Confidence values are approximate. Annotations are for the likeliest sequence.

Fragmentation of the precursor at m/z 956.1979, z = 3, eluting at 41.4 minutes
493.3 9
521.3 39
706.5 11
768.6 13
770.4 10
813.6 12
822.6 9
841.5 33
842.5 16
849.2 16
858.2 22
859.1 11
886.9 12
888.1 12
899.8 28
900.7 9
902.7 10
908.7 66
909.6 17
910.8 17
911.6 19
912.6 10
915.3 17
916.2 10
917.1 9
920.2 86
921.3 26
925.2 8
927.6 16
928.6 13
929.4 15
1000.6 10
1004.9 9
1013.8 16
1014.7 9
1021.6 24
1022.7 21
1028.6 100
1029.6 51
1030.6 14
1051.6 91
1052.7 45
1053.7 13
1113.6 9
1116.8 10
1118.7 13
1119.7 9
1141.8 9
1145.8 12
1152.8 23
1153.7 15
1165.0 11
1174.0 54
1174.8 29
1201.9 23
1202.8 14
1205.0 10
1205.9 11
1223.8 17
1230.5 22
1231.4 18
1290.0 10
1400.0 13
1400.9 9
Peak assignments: y9+ at 841.5 | y11+ at 1051.6 | y12+ at 1152.8 | y13+ at 1223.8 | y19++ at 920.2 | y24++ at 1174.0 | b5+ at 521.3 | b10+ at 1028.6 | b17++ at 858.2 | b18++ at 908.7 | b20++ at 1013.8 | b24++ at 1205.0 | b26++ at 1290.0 | b16-H2O++ at 813.6 | a5+ at 493.3 | b16++ or b25+++ at 822.6 | y9+ 13C at 842.5 | b10+ 13C at 1029.6 | y11+ 13C at 1052.7 | y12+ 13C at 1153.7
Best match: RGHAVPPTLVPLM[Oxidation]NGSATPLPTALGLGGR
How sure: good
Mods: oxidation on M13; Molecular formula: C126H212N38O36S; Backbone bonds with an ion: 8 of 28; Organism: Homo sapiens; Observed mass: 2865.572 Da

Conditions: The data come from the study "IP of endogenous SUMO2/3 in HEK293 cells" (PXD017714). Organism of origin: Homo sapiens. The peptides come from proteins digested with trypsin. Acquired on LTQ Orbitrap Elite with CID. Fragment tolerance: 0.5 m/z.